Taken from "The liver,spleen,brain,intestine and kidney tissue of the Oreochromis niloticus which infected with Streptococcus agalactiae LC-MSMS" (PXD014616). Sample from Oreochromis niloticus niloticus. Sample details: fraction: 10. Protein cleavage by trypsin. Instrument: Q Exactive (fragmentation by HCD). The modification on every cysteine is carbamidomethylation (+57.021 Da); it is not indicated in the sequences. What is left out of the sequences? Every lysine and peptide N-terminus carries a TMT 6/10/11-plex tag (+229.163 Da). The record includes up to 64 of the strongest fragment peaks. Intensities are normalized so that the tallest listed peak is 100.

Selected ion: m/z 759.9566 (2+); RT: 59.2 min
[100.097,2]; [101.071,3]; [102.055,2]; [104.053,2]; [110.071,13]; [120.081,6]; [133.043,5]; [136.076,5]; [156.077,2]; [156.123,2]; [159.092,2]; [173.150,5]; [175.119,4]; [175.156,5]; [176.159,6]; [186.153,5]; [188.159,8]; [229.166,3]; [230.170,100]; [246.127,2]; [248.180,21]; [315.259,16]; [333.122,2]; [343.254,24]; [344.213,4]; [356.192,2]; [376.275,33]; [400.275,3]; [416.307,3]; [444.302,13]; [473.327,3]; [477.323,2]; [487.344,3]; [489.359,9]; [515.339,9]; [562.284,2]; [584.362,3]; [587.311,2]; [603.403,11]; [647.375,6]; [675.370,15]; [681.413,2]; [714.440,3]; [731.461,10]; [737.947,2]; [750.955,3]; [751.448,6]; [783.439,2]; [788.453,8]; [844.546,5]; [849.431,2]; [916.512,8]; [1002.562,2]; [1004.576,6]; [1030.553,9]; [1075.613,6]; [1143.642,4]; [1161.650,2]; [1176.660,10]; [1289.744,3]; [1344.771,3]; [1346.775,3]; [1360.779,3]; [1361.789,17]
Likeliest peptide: LTACIQNLK (confident, 99%)
PTMs: only the fixed ones; Elemental formula: C61[13C]8H121N15[15N]2O18S; Calculated mass: 1517.9005 Da; Precursor mass error: -1.2 ppm; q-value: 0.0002; Protein: Uncharacterized LOC100704494 (LOC100704494, I3K3X0); Neutral mass: 1517.899 Da; Stretches of unproven order: none
Interpreted peaks: 101.071: imm. Q, 133.043: imm. C(cam), 230.170: cleaved tag, 315.259: a1, 333.122: internal TAC, 343.254: b1, 356.192: internal IQN, 376.275: y1, 416.307: a2, 444.302: b2, 487.344: a3, 489.359: y2, 515.339: b3, 603.403: y3, 647.375: a4, 675.370: b4, 714.440: y4-NH3, 731.461: y4, 750.955: p-H2O++, 751.448: p-NH3++, 788.453: b5, 844.546: y5, 916.512: b6, 1002.562: a7, 1004.576: y6, 1030.553: b7, 1075.613: y7, 1143.642: b8, 1176.660: y8